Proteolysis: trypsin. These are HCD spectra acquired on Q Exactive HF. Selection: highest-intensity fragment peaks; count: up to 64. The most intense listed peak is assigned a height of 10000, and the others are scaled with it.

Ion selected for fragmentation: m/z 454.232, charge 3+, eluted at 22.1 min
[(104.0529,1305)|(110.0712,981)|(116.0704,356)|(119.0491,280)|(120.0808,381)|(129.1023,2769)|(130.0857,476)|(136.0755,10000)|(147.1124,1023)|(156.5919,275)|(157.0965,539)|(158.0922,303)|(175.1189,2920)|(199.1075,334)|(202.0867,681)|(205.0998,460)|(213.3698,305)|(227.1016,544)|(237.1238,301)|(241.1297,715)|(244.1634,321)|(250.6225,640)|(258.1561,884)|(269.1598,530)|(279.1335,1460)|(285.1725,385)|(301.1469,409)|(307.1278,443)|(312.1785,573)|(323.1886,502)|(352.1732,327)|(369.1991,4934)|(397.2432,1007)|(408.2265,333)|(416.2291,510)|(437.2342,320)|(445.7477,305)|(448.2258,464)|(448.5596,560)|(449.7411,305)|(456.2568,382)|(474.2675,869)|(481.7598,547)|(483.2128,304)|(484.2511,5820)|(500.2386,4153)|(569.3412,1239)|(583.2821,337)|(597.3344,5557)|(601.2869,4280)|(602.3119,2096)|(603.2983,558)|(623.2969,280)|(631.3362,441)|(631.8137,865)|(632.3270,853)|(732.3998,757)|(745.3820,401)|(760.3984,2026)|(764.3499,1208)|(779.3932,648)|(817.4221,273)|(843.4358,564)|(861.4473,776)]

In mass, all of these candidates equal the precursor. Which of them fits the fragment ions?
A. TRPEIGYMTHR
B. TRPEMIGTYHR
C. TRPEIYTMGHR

C, TRPEIYTMGHR. Series b and y, matched ions: 8 for A, 5 for B and 14 for C.

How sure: very strong, 99%
Assignments: 104.0529 = Imm-M | 110.0712 = Imm-H | 136.0755 = Imm-Y | 156.5919 = y2^2 | 158.0922 = y1-17 | 175.1189 = y1 | 199.1075 = int(PE-28) | 227.1016 = int(PE) | 241.1297 = b2-17 | 250.6225 = y4^2 | 258.1561 = b2 | 301.1469 = y5^2 | 312.1785 = y2 | 352.1732 = y3-17 | 369.1991 = y3 | 448.2258 = precursor-18^3 | 448.5596 = precursor-17^3 | 456.2568 = a4 | 483.2128 = y4-17 | 484.2511 = b4 | 500.2386 = y4 | 569.3412 = a5 | 583.2821 = y5-18 | 597.3344 = b5 | 601.2869 = y5 | 732.3998 = a6 | 760.3984 = b6 | 764.3499 = y6 | 843.4358 = b7-18 | 861.4473 = b7